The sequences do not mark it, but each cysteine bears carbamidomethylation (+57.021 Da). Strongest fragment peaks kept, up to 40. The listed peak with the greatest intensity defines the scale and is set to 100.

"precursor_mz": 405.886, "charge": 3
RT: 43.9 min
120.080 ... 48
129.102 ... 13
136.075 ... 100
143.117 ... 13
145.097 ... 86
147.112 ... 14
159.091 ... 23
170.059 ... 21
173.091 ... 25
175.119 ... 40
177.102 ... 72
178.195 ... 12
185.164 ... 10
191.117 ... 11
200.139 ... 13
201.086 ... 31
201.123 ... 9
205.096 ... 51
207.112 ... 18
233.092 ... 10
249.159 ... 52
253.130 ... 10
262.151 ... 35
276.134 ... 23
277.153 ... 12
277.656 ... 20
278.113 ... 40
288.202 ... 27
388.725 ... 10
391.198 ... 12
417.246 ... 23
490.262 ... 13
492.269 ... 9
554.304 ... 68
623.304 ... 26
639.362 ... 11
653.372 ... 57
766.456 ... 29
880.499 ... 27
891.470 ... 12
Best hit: TAYNLVHELR
Confidence in the match: 99%
Could also be: none
Elemental formula: C54H86N16O16 | Theoretical neutral mass: 1214.6408 Da | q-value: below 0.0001 | Residues the ladder does not order: T1-A2
Peak labels: y1 +R = 175.12, y2 +L = 288.20, y3 +E = 417.25, y4 +H = 554.30, y4 2+ = 277.66, y5 +V = 653.37, y6 +L = 766.46, y7 +N = 880.50, b2 +TA = 173.09, a2 = 145.10, internal-YN = 278.11, internal-YNL = 391.20, internal-YNLV = 490.26, immonium Y = 136.08

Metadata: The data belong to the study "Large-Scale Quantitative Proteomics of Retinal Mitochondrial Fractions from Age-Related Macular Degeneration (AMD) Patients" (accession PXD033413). The material is from Homo sapiens. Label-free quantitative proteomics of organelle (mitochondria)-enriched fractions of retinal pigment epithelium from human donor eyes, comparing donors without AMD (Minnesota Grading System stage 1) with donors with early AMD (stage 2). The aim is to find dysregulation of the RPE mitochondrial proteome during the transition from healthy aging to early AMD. Sample details: material: retinal pigment epithelium, organelle-enriched fraction; clinical group: early AMD (Minnesota Grading System stage 2). The digestion used trypsin. What were the spectra measured on? Orbitrap Fusion Lumos.